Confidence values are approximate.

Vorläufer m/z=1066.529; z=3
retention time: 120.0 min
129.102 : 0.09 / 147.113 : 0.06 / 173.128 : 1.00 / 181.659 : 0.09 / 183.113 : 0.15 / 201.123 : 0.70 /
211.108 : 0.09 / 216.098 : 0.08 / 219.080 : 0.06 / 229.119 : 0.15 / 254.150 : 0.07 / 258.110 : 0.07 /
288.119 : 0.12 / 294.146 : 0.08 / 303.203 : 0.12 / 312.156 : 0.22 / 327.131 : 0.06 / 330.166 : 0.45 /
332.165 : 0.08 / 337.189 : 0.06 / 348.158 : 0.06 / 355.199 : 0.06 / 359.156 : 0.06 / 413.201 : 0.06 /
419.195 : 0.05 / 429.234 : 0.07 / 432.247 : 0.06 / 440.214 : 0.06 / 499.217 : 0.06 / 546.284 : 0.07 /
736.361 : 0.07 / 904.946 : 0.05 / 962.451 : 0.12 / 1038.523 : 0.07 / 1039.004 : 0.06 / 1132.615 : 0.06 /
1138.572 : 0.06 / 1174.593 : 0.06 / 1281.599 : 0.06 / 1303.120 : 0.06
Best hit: TVEVTADAASIM(+15.99)AIVADIERYPEW(+3.99)NEGVK
P(correct): 0.40
Also possible: none of these [0.60]
Peak identities:
ion	m/z
y1-H2O	129.102
y1	147.113
a2	173.128
b2-H2O	183.113
b2	201.123
int(VE-H2O)	211.108
int(M(+15.99)A)	219.080
int(VE)	229.119
int(ADA)	258.110
int(TAD)	288.119
y3	303.203
b3-H2O	312.156
b3	330.166
int(IM(+15.99)A)	332.165
int(SIM(+15.99))	348.158
int(TADA)	359.156
int(ASIM(+15.99))	419.195
b4	429.234
y4	432.247
y5	546.284
y6	736.361
y15++	904.946
y8	962.451

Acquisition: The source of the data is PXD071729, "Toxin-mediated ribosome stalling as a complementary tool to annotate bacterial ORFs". Sample organism: Mycobacterium tuberculosis H37Rv. The proteins underwent trypsin digestion. Acquired on Orbitrap Eclipse.